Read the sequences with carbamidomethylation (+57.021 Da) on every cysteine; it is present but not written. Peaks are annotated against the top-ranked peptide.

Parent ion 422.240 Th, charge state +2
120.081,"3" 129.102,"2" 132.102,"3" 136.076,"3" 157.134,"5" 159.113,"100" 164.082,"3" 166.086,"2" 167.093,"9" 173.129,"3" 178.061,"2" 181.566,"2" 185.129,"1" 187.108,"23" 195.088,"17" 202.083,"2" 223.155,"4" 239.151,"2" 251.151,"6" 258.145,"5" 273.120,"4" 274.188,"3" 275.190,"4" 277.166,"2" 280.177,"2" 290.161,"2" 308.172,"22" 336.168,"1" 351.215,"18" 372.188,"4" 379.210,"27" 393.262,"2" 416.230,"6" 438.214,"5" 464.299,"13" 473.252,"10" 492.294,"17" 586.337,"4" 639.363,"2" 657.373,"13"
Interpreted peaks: 166.086 [y1 +F] | 416.230 [y3 +HL] | 473.252 [y4 +G] | 586.337 [y5 +I] | 657.373 [y6 +A] | 187.108 [b2 +SV] | 258.145 [b3 +A] | 159.113 [a2] | 157.134 [int(AI-CO)] | 167.093 [int(GH-CO)] | 185.129 [int(AI)] | 195.088 [int(GH)] | 223.155 [int(HL-CO)] | 251.151 [int(HL)] | 308.172 [int(IGH)] | 379.210 [int(AIGH)] | 120.081 [immonium F]
Likeliest peptide: SVAIGHLF (95%)
Monoisotopic mass: 842.4650 Da
Backbone bonds with an ion: 5 of 7
Residues the ladder does not order: S1-V2, H6-L7

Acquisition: Sample: Homo sapiens. Digestion protease: chymotrypsin. The fragmentation method was HCD, and the measurements were made on Orbitrap Eclipse.